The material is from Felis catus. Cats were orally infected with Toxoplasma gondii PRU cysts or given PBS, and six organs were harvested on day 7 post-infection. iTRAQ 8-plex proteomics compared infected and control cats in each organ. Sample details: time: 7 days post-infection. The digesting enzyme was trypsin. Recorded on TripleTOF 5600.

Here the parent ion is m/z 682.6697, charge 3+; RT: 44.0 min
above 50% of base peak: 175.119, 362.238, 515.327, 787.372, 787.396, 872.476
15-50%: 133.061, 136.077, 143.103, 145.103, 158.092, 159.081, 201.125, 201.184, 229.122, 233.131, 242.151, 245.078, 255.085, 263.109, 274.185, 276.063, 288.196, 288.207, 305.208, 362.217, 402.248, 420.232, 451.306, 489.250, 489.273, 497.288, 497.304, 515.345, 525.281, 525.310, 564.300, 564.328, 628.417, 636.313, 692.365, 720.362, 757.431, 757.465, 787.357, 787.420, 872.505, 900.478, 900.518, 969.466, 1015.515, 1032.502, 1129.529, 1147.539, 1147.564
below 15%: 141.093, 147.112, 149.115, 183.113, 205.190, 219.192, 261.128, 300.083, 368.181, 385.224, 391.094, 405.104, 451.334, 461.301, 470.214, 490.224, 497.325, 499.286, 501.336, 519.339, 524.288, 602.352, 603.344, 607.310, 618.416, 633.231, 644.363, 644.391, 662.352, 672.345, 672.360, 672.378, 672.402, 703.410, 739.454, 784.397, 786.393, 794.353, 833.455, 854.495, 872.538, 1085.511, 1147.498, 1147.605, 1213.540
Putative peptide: (itraq8)-GYFDINC(cam)DEILQVR
ID confidence: 99%
Modifications: an iTRAQ 8-plex tag on the N-terminus and carbamidomethylation on C7 | Calculated monoisotopic mass: 2045.0195 Da | Mass error: -15.7 ppm | Explained intensity: 34% | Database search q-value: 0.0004 | Protein match: Cathelicidin antimicrobial peptide C-terminal domain-containing protein (CAMP, A0ABI8AQL2) | Position in protein: 151-164 | Precursor neutral mass: 2044.987 Da
Assigned peaks: 136.077 (imm. Y); 158.092 (y1-NH3); 175.119 (y1); 274.185 (y2); 362.238 (b1); 385.224 (y3-NH3); 402.248 (y3); 405.104 (C(cam)DE internal); 497.304 (a2); 515.327 (y4); 628.417 (y5); 644.363 (a3); 672.360 (b3); 739.454 (y6-H2O); 757.465 (y6); 787.396 (b4); 872.476 (y7); 900.478 (b5); 1032.502 (y8); 1129.529 (y9-NH3)